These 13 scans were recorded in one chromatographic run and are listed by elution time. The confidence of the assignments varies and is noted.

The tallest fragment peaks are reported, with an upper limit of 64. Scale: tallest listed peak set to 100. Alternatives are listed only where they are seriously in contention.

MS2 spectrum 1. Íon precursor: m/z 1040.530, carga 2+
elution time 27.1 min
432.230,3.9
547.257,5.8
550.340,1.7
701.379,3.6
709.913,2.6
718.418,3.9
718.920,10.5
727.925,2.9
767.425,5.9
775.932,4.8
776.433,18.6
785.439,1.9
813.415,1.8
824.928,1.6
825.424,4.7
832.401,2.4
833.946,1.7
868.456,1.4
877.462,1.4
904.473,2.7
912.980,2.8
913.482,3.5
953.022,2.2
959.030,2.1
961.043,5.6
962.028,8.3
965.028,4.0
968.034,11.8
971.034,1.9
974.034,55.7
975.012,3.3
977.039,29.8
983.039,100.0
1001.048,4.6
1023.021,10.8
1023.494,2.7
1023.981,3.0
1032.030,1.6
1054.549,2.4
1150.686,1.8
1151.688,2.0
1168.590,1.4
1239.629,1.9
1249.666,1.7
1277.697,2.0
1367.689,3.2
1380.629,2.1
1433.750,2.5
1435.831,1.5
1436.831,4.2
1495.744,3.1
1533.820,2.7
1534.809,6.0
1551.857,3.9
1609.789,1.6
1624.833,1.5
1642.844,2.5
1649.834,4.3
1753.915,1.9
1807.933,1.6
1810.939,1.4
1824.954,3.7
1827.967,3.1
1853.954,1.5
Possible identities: {"[+229.1629]-SDDRES[+79.9663]K[+229.1629]SSSSK[+229.1629]": 0.45, "[+229.1629]-SDDRESK[+229.1629]SS[+79.9663]SSK[+229.1629]": 0.20, "[+229.1629]-SDDRESK[+229.1629]S[+79.9663]SSSK[+229.1629]": 0.20, "other": 0.15}
Fragment ions, taking the likeliest candidate: 547.257 = b_3 | 775.932 = y_10-H3PO4^2+ | 718.418 = y_9-H3PO4^2+ | 432.230 = b_2 | 1533.820 = y_9 | 832.401 = b_5 | 1151.688 = y_7-H3PO4 isotope | 1150.686 = y_7-H3PO4 | 550.340 = y_3 | 824.928 = y_10^2+ | 1435.831 = y_9-H3PO4

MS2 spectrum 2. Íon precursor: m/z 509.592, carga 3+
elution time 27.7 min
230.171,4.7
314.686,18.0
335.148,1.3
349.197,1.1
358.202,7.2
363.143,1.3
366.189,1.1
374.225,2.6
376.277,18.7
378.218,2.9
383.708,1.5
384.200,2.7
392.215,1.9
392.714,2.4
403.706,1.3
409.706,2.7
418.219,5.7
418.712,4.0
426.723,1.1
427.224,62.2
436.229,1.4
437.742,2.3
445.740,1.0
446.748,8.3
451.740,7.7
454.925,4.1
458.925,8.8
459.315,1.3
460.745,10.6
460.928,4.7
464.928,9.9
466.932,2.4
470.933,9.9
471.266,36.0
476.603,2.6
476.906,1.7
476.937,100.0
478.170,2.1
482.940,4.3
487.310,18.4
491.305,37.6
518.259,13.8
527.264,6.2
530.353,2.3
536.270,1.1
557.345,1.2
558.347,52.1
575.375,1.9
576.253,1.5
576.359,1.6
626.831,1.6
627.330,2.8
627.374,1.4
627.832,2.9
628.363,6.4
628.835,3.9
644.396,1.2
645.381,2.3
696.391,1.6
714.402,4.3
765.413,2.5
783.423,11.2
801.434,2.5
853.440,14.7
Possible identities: {"[+229.1629]-GSIASS[+79.9663]SHDK[+229.1629]": 0.70, "[+229.1629]-GSIASSS[+79.9663]HDK[+229.1629]": 0.30}
Fragment ions, taking the likeliest candidate: 476.937 = parent-H3PO4^3+ | 558.347 = b_4 | 491.305 = y_2 | 376.277 = y_1 | 487.310 = b_3 | 314.686 = y_3^2+ | 358.202 = y_4^2+ | 628.363 = y_3 | 527.264 = b_9-H3PO4^2+ | 230.171 = whole tag | 714.402 = b_6-H3PO4 | 374.225 = b_2 | 801.434 = b_7-H3PO4 | 392.714 = y_5-H3PO4^2+ | 530.353 = a_4 | 645.381 = b_5 | 576.253 = b_9^2+ | 436.229 = y_6-H3PO4^2+ | 627.374 = b_5-H2O | 459.315 = a_3 | 349.197 = y_4-H2O^2+

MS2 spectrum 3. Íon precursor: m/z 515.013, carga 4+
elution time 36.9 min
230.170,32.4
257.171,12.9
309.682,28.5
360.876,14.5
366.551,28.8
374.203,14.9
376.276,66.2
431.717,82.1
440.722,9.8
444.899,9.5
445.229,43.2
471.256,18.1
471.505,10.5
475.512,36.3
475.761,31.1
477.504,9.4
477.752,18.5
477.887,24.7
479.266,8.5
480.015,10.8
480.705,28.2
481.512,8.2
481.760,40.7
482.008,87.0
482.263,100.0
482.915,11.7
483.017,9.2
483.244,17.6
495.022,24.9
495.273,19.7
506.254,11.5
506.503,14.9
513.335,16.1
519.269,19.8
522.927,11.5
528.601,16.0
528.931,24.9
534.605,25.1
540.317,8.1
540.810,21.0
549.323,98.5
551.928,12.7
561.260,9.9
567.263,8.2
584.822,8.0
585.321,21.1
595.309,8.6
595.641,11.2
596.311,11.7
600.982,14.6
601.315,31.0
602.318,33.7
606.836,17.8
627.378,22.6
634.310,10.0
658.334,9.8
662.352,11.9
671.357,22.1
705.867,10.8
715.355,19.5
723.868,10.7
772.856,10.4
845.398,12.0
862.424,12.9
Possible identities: {"[+229.1629]-RYS[+79.9663]EDSRINNHK[+229.1629]": 0.99}
Bonds covered: 6 of 11
Fragment ions: 549.323 = y_7^2+ | 431.717 = b_5-H3PO4^2+ | 376.276 = y_1 | 230.170 = whole tag | 366.551 = y_7^3+ | 309.682 = b_3-H3PO4^2+ | 480.705 = b_5^2+ | 627.378 = y_3 | 671.357 = y_9^2+ | 540.810 = y_7-NH3^2+ | 606.836 = y_8^2+ | 513.335 = y_2 | 374.203 = b_4-H3PO4^2+ | 257.171 = y_2^2+ | 862.424 = b_5-H3PO4 | 662.352 = y_9-H2O^2+ | 705.867 = y_10-H3PO4^2+ | 723.868 = b_10-H3PO4^2+ | 772.856 = b_10^2+ | 561.260 = b_11^3+ | 540.317 = y_7-H2O^2+

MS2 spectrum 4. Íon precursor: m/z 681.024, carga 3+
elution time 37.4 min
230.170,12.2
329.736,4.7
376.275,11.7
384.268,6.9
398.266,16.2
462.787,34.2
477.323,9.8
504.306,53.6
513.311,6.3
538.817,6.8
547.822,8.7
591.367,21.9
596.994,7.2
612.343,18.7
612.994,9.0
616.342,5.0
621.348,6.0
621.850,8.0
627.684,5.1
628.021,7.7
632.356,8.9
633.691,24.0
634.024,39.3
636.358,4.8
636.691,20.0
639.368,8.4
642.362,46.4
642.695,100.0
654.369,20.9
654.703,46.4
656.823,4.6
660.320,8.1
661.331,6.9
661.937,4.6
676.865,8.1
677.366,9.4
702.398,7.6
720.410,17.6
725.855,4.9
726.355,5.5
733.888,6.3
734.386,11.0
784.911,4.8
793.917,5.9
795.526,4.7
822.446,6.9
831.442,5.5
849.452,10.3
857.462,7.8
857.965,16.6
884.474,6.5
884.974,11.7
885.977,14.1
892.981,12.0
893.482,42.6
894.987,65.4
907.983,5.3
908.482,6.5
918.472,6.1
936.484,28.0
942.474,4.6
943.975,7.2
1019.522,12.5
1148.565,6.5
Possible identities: {"[+229.1629]-AK[+229.1629]HET[+79.9663]SEENTK[+229.1629]": 0.70, "[+229.1629]-AK[+229.1629]HETS[+79.9663]EENTK[+229.1629]": 0.30}
Fragment ions, taking the likeliest candidate: 504.306 = b_5-H3PO4^2+ | 462.787 = b_4^2+ | 936.484 = y_6 | 591.367 = y_3 | 612.343 = b_7-H3PO4^2+ | 720.410 = y_4 | 398.266 = b_3^2+ | 1019.522 = y_7-H3PO4 | 230.170 = whole tag | 376.275 = y_1 | 734.386 = b_9-H3PO4^2+ isotope | 849.452 = y_5 | 477.323 = y_2 | 677.366 = b_8-H3PO4^2+ isotope | 547.822 = b_6-H3PO4^2+ | 676.865 = b_8-H3PO4^2+ | 702.398 = y_4-H2O | 661.331 = b_7^2+ | 1148.565 = y_8-H3PO4 | 733.888 = b_9-H3PO4^2+ | 918.472 = y_6-H2O | 831.442 = y_5-H2O | 726.355 = b_8^2+ isotope | 725.855 = b_8^2+ | 329.736 = b_2^2+ | 795.526 = b_3

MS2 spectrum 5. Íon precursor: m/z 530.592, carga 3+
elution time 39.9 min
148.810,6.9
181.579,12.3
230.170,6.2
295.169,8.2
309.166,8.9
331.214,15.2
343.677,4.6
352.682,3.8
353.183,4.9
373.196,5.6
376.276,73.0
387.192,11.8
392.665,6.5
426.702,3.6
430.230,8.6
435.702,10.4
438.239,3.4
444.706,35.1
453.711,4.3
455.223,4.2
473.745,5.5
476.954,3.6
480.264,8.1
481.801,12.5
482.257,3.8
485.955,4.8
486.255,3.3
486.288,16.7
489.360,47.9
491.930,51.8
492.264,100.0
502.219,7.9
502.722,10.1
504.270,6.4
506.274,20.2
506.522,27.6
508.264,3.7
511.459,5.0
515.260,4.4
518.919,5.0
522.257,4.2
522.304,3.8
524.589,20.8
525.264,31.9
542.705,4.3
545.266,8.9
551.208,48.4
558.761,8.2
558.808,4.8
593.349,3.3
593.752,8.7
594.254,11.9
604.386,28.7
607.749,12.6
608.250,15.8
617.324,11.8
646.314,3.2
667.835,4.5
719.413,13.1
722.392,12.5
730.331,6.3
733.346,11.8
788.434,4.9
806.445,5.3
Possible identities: {"[+229.1629]-YSHS[+79.9663]SDDIK[+229.1629]": 0.95}
Bonds covered: 7 of 8
Fragment ions: 376.276 = y_1 | 551.208 = b_7^2+ | 489.360 = y_2 | 444.706 = b_6-H3PO4^2+ | 604.386 = y_3 | 524.589 = parent-H2O^3+ | 608.250 = b_8^2+ isotope | 719.413 = y_4 | 607.749 = b_8^2+ | 387.192 = b_5-H3PO4^2+ | 617.324 = b_3 | 309.166 = b_3^2+ | 558.761 = b_8-H3PO4^2+ | 480.264 = b_2 | 502.219 = b_7-H3PO4^2+ | 392.665 = b_4^2+ | 230.170 = whole tag | 806.445 = y_5 | 788.434 = y_5-H2O | 343.677 = b_4-H3PO4^2+ | 438.239 = y_6-H3PO4^2+

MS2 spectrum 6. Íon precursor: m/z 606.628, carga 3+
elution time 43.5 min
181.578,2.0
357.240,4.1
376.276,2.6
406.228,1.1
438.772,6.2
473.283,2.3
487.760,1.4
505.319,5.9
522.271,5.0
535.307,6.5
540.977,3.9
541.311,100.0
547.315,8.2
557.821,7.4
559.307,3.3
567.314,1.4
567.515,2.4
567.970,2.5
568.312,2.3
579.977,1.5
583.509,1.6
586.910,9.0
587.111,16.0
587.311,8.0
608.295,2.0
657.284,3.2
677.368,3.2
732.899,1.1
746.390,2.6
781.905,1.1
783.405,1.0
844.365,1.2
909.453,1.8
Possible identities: {"[+229.1629]-GK[+229.1629]S[+79.9663]YS[+79.9663]GDEK[+229.1629]": 0.99}
Bonds covered: 5 of 8
Fragment ions: 438.772 = b_4-H3PO4^2+ | 505.319 = y_2 | 522.271 = b_5-H3PO4^2+ | 357.240 = b_3-H3PO4^2+ | 657.284 = b_7^2+ | 677.368 = y_4 | 746.390 = y_5-H3PO4 | 376.276 = y_1 | 608.295 = b_7-H3PO4^2+ | 909.453 = y_6-H3PO4 | 487.760 = b_4^2+ | 844.365 = y_5 | 406.228 = b_3^2+

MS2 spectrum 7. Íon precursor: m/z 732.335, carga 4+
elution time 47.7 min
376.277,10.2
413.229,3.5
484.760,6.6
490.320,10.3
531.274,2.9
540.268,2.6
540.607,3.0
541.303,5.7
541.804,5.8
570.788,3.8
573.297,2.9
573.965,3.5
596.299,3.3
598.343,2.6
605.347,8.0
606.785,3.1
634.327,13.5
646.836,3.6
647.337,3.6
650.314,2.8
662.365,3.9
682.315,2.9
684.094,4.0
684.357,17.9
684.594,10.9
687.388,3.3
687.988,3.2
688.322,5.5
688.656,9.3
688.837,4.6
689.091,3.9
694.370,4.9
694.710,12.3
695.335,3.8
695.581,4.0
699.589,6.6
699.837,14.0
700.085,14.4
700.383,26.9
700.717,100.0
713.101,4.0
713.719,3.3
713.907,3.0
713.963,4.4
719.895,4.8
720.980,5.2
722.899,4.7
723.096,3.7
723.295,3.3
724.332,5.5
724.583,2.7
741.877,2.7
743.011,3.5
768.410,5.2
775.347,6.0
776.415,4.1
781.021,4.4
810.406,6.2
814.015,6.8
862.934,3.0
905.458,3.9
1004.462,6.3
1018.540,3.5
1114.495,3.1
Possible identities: {"[+229.1629]-ENITHSNNINNHVS[+79.9663]C[+57.0215]DYDNK[+229.1629]": 0.55, "[+229.1629]-ENITHS[+79.9663]NNINNHVSC[+57.0215]DYDNK[+229.1629]": 0.30}
Fragment ions, taking the likeliest candidate: 490.320 = y_2 | 376.277 = y_1 | 605.347 = y_3 | 768.410 = y_4 | 687.388 = b_4

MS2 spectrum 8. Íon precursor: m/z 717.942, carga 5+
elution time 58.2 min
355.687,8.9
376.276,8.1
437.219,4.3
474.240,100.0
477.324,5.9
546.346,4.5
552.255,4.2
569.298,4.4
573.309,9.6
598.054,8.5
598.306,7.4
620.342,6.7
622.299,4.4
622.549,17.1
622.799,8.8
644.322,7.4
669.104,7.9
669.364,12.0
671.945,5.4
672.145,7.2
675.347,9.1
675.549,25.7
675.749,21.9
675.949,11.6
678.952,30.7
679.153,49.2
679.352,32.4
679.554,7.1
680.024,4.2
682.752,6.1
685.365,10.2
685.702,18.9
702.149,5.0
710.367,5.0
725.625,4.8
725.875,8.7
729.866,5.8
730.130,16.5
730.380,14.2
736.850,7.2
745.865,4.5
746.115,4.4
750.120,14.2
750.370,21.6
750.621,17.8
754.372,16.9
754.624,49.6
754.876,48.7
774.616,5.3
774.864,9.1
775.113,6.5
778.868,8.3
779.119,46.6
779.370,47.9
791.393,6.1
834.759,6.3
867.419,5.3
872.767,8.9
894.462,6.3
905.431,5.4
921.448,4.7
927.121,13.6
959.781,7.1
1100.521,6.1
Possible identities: {"[+229.1629]-EDVHYNDEEEK[+229.1629]K[+229.1629]S[+79.9663]DLNNDS[+79.9663]TK[+229.1629]": 0.80, "[+229.1629]-EDVHY[+79.9663]NDEEEK[+229.1629]K[+229.1629]SDLNNDS[+79.9663]TK[+229.1629]": 0.05, "other": 0.15}
Fragment ions, taking the likeliest candidate: 474.240 = b_2 | 573.309 = b_3 | 355.687 = b_4^2+ | 376.276 = y_1 | 644.322 = y_3 | 1100.521 = y_7 | 477.324 = y_2 | 710.367 = b_4 | 546.346 = y_3-H3PO4 | 437.219 = b_5^2+

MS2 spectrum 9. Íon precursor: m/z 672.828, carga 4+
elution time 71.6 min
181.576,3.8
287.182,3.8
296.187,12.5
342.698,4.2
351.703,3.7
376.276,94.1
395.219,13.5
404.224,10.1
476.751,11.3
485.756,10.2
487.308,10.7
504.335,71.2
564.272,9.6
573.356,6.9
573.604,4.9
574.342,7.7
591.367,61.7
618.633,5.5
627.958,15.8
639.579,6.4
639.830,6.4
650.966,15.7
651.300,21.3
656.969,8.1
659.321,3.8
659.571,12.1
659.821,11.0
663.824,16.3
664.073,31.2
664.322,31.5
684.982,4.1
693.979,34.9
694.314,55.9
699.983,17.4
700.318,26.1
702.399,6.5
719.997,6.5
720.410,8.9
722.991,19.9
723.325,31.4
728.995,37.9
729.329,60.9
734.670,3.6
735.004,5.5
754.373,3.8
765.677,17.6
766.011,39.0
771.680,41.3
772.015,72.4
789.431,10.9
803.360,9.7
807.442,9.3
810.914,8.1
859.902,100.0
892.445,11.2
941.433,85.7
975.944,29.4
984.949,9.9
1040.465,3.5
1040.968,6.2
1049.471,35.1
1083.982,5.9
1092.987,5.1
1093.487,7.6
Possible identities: {"[+229.1629]-HLEDLERSNS[+79.9663]DIYSESQK[+229.1629]": 0.45, "[+229.1629]-HLEDLERS[+79.9663]NSDIYSESQK[+229.1629]": 0.40}
Fragment ions, taking the likeliest candidate: 859.902 = b_12^2+ | 376.276 = y_1 | 941.433 = b_13^2+ | 772.015 = b_17^3+ isotope | 504.335 = y_2 | 591.367 = y_3 | 729.329 = b_16^3+ isotope | 694.314 = y_15^3+ isotope | 771.680 = b_17^3+ | 728.995 = b_16^3+ | 1049.471 = b_15^2+ | 693.979 = y_15^3+ | 975.944 = b_14-H2O^2+ | 700.318 = b_15^3+ isotope | 699.983 = b_15^3+ | 627.958 = b_13^3+ | 395.219 = y_5-H2O^2+ | 296.187 = y_3^2+ | 476.751 = y_6-H2O^2+ | 892.445 = b_13-H3PO4^2+ | 789.431 = y_5-H2O | 487.308 = y_2-NH3 | 485.756 = y_6^2+ | 404.224 = y_5^2+ | 984.949 = b_14^2+ | 803.360 = b_11^2+ | 807.442 = y_5 | 720.410 = y_4 | 656.969 = b_14^3+ | 810.914 = b_12-H3PO4^2+ | 574.342 = y_3-NH3 | 1093.487 = b_16^2+ isotope | 573.356 = y_3-H2O | 702.399 = y_4-H2O | 1083.982 = b_16-H2O^2+ | 1092.987 = b_16^2+ | 573.604 = b_12^3+ | 754.373 = b_11-H3PO4^2+ | 287.182 = y_3-H2O^2+ | 351.703 = y_4-H2O^2+

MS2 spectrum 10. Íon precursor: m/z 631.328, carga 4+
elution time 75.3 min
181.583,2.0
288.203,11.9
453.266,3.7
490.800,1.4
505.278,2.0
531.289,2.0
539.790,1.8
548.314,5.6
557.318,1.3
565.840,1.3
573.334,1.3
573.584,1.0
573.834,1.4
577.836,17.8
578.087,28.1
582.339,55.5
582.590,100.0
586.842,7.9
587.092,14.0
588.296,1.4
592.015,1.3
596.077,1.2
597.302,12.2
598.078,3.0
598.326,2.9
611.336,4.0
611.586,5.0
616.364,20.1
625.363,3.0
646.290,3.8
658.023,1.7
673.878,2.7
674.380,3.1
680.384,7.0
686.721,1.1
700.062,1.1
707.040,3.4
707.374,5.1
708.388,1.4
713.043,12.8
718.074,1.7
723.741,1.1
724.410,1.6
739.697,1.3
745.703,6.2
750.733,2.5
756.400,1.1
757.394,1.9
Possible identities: {"[+229.1629]-PGS[+79.9663]TK[+229.1629]S[+79.9663]DTK[+229.1629]LENEIR": 0.90, "[+229.1629]-PGST[+79.9663]K[+229.1629]S[+79.9663]DTK[+229.1629]LENEIR": 0.05}
Bonds covered: 7 of 14
Fragment ions, taking the likeliest candidate: 616.364 = y_8^2+ | 597.302 = b_7-H3PO4^2+ | 288.203 = y_2 | 745.703 = b_13^3+ | 646.290 = b_7^2+ | 453.266 = b_3-H3PO4 | 674.380 = y_9^2+ isotope | 673.878 = y_9^2+ | 531.289 = y_4 | 505.278 = b_5^2+ | 539.790 = b_6-H3PO4^2+ | 658.023 = y_12^3+ | 708.388 = y_10-H3PO4^2+ | 565.840 = y_7^2+

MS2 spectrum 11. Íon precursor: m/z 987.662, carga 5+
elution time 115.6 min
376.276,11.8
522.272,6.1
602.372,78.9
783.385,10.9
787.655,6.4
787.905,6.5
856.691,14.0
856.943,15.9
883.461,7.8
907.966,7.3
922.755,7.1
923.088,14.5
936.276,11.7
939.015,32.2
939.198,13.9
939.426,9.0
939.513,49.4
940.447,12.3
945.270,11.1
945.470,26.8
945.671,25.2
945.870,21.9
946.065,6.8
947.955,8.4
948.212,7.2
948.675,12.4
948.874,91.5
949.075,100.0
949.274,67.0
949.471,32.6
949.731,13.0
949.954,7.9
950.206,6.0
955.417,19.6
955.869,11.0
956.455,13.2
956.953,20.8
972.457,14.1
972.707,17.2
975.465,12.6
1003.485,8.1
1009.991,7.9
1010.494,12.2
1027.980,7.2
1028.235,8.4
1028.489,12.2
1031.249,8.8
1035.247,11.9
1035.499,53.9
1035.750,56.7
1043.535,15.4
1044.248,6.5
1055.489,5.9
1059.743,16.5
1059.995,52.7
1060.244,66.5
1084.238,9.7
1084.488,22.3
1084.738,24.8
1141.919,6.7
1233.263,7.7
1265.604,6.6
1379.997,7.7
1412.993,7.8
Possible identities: {"[+229.1629]-DSHVDFIPHNVDANLDK[+229.1629]RDEQIEYIS[+79.9663]ES[+79.9663]GDM[+15.9949]QPEK[+229.1629]": 0.50, "[+229.1629]-DSHVDFIPHNVDANLDK[+229.1629]RDEQIEY[+79.9663]IS[+79.9663]ESGDM[+15.9949]QPEK[+229.1629]": 0.05, "other": 0.45}
Fragment ions, taking the likeliest candidate: 602.372 = y_3 | 1043.535 = b_7 | 975.465 = y_6-NH3 | 1010.494 = b_16^2+ isotope | 376.276 = y_1 | 783.385 = b_5 | 1009.991 = b_16^2+ | 522.272 = b_7^2+

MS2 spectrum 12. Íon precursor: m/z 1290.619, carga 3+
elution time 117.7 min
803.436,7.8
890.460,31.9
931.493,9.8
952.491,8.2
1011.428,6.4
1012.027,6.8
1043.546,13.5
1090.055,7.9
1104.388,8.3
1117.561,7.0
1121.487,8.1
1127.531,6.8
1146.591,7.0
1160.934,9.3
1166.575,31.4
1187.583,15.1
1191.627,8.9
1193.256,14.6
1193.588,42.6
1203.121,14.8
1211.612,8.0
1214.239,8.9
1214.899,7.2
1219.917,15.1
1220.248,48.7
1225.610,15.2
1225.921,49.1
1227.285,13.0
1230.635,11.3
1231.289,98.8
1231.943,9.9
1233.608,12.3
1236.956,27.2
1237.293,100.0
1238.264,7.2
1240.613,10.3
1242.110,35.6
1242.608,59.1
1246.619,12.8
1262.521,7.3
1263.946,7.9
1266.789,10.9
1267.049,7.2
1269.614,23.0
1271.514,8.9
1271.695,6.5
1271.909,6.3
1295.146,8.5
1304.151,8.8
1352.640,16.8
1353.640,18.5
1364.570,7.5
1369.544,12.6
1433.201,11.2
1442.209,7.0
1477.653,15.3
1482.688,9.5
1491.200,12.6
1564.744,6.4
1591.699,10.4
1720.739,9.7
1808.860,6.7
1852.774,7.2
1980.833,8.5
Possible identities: {"[+229.1629]-ETTEIQGEIM[+15.9949]GETK[+229.1629]SS[+79.9663]IEADFEPQEC[+57.0215]K[+229.1629]": 0.40, "[+229.1629]-ETTEIQGEIM[+15.9949]GETK[+229.1629]S[+79.9663]SIEADFEPQEC[+57.0215]K[+229.1629]": 0.35, "[+229.1629]-ETTEIQGEIM[+15.9949]GET[+79.9663]K[+229.1629]SSIEADFEPQEC[+57.0215]K[+229.1629]": 0.15}
Fragment ions, taking the likeliest candidate: 890.460 = y_5 | 1166.575 = y_7 | 1353.640 = y_9 isotope | 1352.640 = y_9 | 1230.635 = b_9 | 931.493 = b_6 | 1295.146 = b_19^2+ | 803.436 = b_5 | 1117.561 = b_8

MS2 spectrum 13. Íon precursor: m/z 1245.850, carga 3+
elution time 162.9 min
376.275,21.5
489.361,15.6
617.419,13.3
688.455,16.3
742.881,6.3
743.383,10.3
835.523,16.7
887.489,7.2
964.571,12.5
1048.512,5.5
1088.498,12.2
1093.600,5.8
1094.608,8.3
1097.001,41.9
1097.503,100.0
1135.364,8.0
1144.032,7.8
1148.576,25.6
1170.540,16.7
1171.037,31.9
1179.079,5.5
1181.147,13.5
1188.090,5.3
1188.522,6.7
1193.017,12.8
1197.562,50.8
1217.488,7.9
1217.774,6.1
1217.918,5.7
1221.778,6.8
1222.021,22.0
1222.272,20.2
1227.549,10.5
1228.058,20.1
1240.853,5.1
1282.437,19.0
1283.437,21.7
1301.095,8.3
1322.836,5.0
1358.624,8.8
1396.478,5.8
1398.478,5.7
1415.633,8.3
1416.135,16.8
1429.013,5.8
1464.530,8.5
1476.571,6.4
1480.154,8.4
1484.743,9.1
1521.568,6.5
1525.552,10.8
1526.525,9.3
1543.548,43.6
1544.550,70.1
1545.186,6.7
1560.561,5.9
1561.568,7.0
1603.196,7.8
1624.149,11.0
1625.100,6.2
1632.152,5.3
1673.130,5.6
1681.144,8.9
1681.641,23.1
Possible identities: {"[+42.0106]-MDNMDEENNFNFPESS[+79.9663]EVNYNEEFAQIK[+229.1629]": 0.45, "[+42.0106]-MDNMDEENNFNFPES[+79.9663]SEVNYNEEFAQIK[+229.1629]": 0.45}
Fragment ions, taking the likeliest candidate: 1097.503 = y_16^2+ isotope | 1544.550 = b_12 isotope | 1543.548 = b_12 | 1097.001 = y_16^2+ | 1171.037 = y_17^2+ isotope | 1283.437 = b_10 isotope | 376.275 = y_1 | 1228.058 = y_18^2+ isotope | 1282.437 = b_10 | 835.523 = y_5 | 1170.540 = y_17^2+ | 688.455 = y_4 | 489.361 = y_2 | 617.419 = y_3 | 964.571 = y_6 | 1088.498 = y_16-NH3^2+ | 1525.552 = b_12-H2O | 1227.549 = y_18^2+ | 743.383 = y_10^2+ isotope | 1526.525 = b_12-NH3 | 1484.743 = y_10 | 1301.095 = y_19^2+ | 1135.364 = b_9 | 742.881 = y_10^2+ | 1093.600 = y_7 | 1396.478 = b_11

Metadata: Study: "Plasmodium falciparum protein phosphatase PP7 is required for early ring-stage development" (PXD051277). The specimen is from Plasmodium falciparum 3D7. Sample conditions: strain: 3D7 DiCre PP7-HA:loxP; material: schizonts (saponin-lysed parasite pellet); medium: RPMI 1640 with Albumax II in human erythrocytes; extract: SMOAC phosphopeptide enrichment, basic reversed-phase fractionation; tmt channels: vehicle (DMSO) vs rapamycin-induced PP7 disruption, 5 each; fraction: fraction 4. Digestion: trypsin. Acquisition details: instrument Orbitrap Eclipse, fragmentation CID.